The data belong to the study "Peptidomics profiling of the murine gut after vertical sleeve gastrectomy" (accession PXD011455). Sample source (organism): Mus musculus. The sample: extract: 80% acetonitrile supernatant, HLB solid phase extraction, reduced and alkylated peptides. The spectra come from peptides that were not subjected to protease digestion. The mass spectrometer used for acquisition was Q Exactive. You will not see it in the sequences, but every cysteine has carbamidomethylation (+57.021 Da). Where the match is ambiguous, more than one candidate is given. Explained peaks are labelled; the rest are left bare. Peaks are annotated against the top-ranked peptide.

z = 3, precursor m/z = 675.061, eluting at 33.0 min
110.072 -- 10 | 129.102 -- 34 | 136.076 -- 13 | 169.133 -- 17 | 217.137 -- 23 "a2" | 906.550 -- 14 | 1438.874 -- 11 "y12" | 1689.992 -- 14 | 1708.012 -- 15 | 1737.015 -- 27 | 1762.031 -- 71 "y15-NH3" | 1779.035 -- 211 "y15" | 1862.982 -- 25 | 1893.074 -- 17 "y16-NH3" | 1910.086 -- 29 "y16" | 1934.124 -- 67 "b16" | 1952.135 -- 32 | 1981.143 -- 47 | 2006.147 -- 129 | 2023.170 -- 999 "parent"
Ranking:
1. IMPKDIQLARRIRGERA | 90%
Modified residues: none
Bond coverage: 4 of 16
Measured neutral mass: 2022.161 Da
Order taken from the database: P3-D5, I6-R16